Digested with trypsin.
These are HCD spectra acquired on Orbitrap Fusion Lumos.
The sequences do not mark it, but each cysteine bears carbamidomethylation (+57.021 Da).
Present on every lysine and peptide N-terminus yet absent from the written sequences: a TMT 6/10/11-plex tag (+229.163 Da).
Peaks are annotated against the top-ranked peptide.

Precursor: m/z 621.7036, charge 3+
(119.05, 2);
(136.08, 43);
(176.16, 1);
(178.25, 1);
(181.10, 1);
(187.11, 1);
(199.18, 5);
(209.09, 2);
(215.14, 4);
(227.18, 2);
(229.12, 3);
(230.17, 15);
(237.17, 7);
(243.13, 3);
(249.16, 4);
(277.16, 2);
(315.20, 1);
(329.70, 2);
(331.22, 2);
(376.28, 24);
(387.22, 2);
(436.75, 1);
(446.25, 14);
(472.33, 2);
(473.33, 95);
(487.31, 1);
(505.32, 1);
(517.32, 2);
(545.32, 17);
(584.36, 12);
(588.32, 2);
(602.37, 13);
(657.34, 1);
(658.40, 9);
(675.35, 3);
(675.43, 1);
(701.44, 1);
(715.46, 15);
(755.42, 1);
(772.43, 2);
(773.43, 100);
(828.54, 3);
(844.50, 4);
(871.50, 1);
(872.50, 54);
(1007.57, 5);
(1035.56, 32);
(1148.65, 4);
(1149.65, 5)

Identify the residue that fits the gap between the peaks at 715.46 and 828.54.
Spacing 113.08 -> leucine or isoleucine (L/I), residue mass 113.08.

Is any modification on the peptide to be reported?
The answer is no.

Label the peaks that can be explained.
mz,ion
136.08,imm. Y
199.18,internal II-CO
215.14,internal IE-CO
227.18,internal II
229.12,internal LD
230.17,whole tag
237.17,y(2)++
243.13,internal IE
249.16,internal YI-CO
277.16,internal YI
331.22,b(1)+
376.28,y(1)+
446.25,b(2)+
473.33,y(2)+
517.32,a(3)+
545.32,b(3)+
584.36,y(3)-H2O+
602.37,y(3)+
658.40,b(4)+
715.46,y(4)+
755.42,b(5)-H2O+
773.43,b(5)+
828.54,y(5)+
844.50,a(6)+
872.50,b(6)+
1007.57,a(7)+
1035.56,b(7)+
1148.65,b(8)+
1149.65,b(8)+ 13C

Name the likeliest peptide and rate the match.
{"TDVLDVYIIEPK": "near certain"}

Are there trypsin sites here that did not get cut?
No site was missed.

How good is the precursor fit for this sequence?
The theoretical value, m/z 621.7008, yields a relative error of +4.5 ppm.